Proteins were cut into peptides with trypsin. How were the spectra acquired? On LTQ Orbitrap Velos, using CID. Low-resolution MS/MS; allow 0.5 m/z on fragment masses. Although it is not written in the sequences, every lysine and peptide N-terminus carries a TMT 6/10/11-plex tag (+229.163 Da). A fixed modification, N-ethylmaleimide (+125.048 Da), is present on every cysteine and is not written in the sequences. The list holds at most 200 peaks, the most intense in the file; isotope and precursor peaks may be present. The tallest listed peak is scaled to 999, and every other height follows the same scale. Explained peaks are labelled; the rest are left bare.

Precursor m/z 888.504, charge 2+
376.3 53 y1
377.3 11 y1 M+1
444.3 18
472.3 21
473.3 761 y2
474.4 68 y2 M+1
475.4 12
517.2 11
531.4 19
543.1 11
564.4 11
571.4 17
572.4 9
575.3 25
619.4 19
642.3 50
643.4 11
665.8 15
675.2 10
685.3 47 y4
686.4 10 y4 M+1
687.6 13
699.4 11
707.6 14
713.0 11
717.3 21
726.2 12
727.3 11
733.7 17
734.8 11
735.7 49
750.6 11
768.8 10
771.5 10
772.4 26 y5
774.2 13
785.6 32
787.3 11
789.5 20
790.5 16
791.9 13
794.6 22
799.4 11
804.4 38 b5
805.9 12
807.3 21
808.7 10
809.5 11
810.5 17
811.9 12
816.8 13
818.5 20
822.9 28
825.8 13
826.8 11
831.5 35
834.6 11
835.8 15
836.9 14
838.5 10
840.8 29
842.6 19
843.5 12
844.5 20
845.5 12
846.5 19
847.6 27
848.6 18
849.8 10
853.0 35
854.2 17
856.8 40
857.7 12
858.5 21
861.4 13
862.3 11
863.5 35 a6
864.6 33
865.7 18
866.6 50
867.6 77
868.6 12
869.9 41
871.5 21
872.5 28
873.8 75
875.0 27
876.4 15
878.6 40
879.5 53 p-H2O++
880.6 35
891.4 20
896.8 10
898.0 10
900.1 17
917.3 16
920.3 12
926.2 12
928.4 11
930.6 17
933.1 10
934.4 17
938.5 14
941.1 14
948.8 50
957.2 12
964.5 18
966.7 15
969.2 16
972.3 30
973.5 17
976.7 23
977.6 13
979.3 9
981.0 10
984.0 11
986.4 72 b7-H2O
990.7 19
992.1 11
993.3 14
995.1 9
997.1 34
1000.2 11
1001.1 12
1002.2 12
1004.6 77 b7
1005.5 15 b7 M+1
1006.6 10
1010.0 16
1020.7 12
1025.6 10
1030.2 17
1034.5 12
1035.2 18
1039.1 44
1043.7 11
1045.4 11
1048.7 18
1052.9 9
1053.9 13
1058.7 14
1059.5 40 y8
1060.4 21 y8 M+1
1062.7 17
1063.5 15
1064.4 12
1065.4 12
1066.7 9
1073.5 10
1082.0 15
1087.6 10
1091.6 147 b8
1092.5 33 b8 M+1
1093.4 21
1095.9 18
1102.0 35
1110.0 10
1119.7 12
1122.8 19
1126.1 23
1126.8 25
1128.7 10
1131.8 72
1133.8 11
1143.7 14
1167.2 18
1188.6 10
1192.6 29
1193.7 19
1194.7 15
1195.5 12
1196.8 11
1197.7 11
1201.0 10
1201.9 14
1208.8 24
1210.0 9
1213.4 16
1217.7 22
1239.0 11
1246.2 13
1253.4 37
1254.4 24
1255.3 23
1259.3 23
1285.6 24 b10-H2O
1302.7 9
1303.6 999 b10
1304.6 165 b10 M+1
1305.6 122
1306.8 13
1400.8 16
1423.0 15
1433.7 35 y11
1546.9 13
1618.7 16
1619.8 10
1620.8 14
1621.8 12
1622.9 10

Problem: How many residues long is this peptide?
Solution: It contains 12 residues.

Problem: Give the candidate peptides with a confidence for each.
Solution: LTSWSSLSPDPK
P(correct): 99%

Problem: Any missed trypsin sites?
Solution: There are none.

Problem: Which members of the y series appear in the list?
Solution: y1, y2, y4, y5, y8 and y11.